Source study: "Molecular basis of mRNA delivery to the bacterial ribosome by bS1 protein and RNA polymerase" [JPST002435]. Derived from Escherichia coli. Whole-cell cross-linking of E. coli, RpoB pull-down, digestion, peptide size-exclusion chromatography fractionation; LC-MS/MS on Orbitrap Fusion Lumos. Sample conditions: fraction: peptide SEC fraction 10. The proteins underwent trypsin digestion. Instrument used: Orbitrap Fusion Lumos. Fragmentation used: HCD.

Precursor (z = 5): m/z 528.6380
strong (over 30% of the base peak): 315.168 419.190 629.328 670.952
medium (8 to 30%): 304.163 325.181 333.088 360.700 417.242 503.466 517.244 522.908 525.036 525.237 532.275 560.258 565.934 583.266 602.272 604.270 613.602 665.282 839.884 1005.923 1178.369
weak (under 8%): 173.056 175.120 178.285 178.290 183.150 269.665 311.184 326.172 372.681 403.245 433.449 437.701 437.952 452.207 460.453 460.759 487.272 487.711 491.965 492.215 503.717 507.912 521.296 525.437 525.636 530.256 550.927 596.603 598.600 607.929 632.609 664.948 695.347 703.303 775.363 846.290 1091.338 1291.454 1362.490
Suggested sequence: RLNHQAISATHC[Carbamidomethyl]C[Carbamidomethyl]EC[Carbamidomethyl]GDPIDER - 0.99
Elemental formula: C104H167N37O38S3; Calculated mass: 2638.1435 Da; Matched intensity: 77%; Backbone bonds with an ion: 15 of 21; Observed mass: 2638.154 Da; Order not shown by the fragments: R1-H4, A9-C12
Assigned peaks: int(GD) (173.056); y1+ (175.120); y2+ (304.163); y5++ (315.168); b5++ (325.181); int(DPI) (326.172); int(C[Carbamidomethyl]GD) (333.088); b6++ (360.700); y6++ (372.681); b7++ (417.242); y3+ (419.190); b8++ (460.759); b9-H2O++ (487.272); b13+++ (517.244); b4+ (521.296); precursor-H2O^5 (525.036); precursor-NH3^5 (525.237); precursor-NH3^5 M+1 (525.437); precursor-NH3^5 M+2 (525.636); y4+ (532.275); b14+++ (560.258); b15+++ (613.602); y5+ (629.328); b16+++ (632.609); b17+++ (670.952); b12++ (695.347); b18+++ (703.303); b13++ (775.363); b14++ (839.884); b17++ (1005.923)